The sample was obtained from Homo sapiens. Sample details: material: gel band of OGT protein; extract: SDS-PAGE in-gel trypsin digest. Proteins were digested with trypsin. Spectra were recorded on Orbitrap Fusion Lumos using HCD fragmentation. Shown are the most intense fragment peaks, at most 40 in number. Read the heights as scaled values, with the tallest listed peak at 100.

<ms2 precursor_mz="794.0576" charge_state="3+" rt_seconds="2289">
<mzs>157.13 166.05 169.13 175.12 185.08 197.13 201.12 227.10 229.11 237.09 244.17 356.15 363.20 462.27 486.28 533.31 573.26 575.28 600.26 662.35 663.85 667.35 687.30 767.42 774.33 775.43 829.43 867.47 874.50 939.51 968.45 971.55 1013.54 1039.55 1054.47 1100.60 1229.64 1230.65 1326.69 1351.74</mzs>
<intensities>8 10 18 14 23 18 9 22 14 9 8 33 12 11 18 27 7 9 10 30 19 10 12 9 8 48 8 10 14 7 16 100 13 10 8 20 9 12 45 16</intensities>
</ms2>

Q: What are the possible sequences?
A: STSSSSVSPSFPEEPVLEAVSTR
Posterior probability: 99%

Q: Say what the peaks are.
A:
- 175.12: y1 +R
- 363.20: y3 +ST
- 462.27: y4 +V
- 533.31: y5 +A
- 662.35: y6 +E
- 775.43: y7 +L
- 874.50: y8 +V
- 971.55: y9 +P
- 486.28: y9++
- 1100.60: y10 +E
- 1229.64: y11 +E
- 1326.69: y12 +P
- 663.85: y12++
- 829.43: y15++ +PSF
- 1054.47: b11
- 169.13: internal PV-CO
- 197.13: internal PV
- 227.10: internal PE
- 356.15: internal PEE
- 687.30: internal PSFPEE